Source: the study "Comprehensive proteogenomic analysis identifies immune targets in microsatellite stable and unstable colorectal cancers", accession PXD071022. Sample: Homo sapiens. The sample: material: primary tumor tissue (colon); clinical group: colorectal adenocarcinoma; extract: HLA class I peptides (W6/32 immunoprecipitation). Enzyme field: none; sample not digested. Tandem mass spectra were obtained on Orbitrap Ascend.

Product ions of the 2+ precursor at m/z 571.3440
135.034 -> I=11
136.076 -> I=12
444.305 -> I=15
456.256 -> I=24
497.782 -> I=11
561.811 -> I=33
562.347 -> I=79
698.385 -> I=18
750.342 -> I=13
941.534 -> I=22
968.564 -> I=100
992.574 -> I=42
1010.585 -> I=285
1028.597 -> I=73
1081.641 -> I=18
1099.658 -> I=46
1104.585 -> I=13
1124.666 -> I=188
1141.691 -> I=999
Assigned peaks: 444.305 is y3, 456.256 is b4, 562.347 is precursor-H2O²⁺, 698.385 is b6, 992.574 is b8-H2O, 1010.585 is b8
Leading candidate: ARIDLERRI
Match probability: 90%
Formula: C48H88N18O14 | Bonds covered: 3 of 8 | Source protein: Desmin (DES, P17661) | Protein positions: 221-229 | Precursor neutral mass: 1140.673 Da | Order not fixed by the main ion series: A1-D4, L5-E6